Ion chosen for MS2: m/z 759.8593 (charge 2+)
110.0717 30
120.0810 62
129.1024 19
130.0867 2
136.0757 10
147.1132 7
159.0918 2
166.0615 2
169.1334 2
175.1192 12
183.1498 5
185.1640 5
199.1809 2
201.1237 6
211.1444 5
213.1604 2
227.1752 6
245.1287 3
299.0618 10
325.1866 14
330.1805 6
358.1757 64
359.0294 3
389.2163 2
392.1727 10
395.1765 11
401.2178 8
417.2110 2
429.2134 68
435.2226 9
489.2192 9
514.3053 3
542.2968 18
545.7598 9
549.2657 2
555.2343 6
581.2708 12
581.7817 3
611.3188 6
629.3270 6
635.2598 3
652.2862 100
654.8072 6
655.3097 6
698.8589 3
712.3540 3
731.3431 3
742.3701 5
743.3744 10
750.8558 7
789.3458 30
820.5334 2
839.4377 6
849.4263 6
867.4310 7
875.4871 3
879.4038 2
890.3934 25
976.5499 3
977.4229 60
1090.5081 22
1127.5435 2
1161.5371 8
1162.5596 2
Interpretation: (pyro)-QVFALSTHPYGC(cam)R 0.99
Modified residues: cyclisation to pyroglutamate on the N-terminus and carbamidomethylation on C12 | Error: -3.0 ppm | Matched intensity: 82% | Protein match: Pumilio homolog 1 (PUM1, Q14671) | Observed mass: 1517.704 Da | Order not shown by the fragments: Q1-V2, G11-C12
Peak assignments:
mz,ion
110.0717,H immonium
120.0810,F immonium
136.0757,Y immonium
175.1192,y1
201.1237,int(LS)
330.1805,a3
358.1757,b3
392.1727,y3
395.1765,y6(2+)
401.2178,a4
429.2134,b4
489.2192,y8(2+)
514.3053,a5
542.2968,b5
545.7598,y9(2+)
555.2343,y4
581.2708,y10(2+)
611.3188,b6-H2O
629.3270,b6
635.2598,y5-NH3
652.2862,y5
654.8072,y11(2+)
655.3097,y11(2+) iso1
750.8558,precursor-H2O(2+)
789.3458,y6
839.4377,a8
849.4263,b8-H2O
867.4310,b8
890.3934,y7
977.4229,y8
1090.5081,y9
1127.5435,b10
1161.5371,y10

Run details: Origin (species): Homo sapiens. Sample details: run type: fraction series; strain: Hep3B; material: cells; health: hepatocellular carcinoma; method: Q Exactive, data-dependent LC-MS/MS; fraction: fraction 12. Fragmentation by HCD.